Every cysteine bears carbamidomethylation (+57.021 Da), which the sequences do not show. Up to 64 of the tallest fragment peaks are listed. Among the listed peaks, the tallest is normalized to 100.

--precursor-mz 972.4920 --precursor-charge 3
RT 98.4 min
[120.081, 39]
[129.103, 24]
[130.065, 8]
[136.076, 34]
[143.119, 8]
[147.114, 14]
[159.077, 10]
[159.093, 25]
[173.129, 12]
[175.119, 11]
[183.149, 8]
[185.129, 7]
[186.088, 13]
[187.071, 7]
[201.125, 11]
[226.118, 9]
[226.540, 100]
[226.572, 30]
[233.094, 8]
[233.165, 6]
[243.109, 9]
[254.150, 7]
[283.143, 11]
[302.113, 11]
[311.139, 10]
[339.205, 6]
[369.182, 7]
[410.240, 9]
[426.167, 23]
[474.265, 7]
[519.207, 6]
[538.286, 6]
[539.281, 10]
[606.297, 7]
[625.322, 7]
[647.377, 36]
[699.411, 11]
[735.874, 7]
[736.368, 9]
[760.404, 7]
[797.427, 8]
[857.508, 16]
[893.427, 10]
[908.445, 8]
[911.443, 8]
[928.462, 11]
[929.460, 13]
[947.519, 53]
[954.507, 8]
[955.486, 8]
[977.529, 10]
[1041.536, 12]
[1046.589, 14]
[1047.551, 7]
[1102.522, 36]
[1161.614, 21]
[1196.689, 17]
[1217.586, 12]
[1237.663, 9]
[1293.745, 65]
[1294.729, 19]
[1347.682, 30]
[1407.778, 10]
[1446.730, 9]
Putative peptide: NAGPTGSVLMIDANQVWDVPQAIEYVK - 0.90
Modified residues: none
Calculated mass: 2914.4535 Da
Error: +0.2 ppm
Intensity explained: 33%
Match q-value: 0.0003
Observed mass: 2914.454 Da
Fragment assignments: 147.114 (y1), 538.286 (y4), 947.519 (y8), 474.265 (y8²⁺), 1046.589 (y9), 1161.614 (y10), 1347.682 (y11), 186.088 (b2), 243.109 (b3), 797.427 (b9), 928.462 (b10), 1041.536 (b11), 129.103 (y1-H2O), 929.460 (y16-NH3²⁺), 911.443 (b10-NH3), 226.118 (internal AGP), 410.240 (internal PQAI), 539.281 (internal PQAIE), 136.076 (Y immonium), 159.093 (W immonium)

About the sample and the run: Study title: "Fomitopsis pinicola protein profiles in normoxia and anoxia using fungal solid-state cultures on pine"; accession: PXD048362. organism=Fomitopsis pinicola. Protein digestion was performed with trypsin. The measurements were made on Orbitrap Exploris 480.